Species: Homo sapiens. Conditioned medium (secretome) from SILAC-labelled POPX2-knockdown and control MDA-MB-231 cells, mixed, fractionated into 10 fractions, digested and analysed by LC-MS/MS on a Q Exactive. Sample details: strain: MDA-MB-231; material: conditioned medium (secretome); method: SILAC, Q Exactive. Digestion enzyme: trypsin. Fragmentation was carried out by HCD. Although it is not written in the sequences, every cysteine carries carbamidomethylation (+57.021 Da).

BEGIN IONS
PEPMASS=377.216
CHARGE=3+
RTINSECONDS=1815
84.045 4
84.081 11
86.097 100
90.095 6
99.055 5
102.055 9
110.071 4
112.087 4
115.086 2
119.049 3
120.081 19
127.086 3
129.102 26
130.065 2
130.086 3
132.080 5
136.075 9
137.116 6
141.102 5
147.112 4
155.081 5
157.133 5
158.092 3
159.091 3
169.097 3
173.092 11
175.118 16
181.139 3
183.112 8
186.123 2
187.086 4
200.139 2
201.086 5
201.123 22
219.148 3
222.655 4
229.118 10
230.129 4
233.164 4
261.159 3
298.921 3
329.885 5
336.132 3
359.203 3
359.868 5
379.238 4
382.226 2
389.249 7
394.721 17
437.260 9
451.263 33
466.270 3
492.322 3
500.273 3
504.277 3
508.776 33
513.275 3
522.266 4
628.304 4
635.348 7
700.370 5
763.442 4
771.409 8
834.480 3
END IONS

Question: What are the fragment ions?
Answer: y1 175.118, y3 389.249, y4 504.277, y6^2 359.203, y7^2 394.721, y8^2 451.263, y9^2 508.776, b2 229.118, y1-NH3 158.092, y3-H2O^2 186.123, y6-NH3 700.370, y7-NH3 771.409, a2 201.123, immonium L/I 86.097, immonium R-NH3 112.087

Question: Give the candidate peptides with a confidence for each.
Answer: LDIAGRDITR
Confidence: 99%

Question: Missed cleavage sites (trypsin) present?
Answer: The missed-cleavage count is 1, with no cut after R6.

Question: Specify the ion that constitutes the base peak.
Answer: m/z 86.097: immonium L/I, the immonium ion of leucine or isoleucine.

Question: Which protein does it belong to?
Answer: Actin-related protein 2 (ACTR2, P61160), residues 182 to 191.

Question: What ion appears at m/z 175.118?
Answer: You are looking at y1 at m/z 175.118, which corresponds to the last residue (R), charge 1+.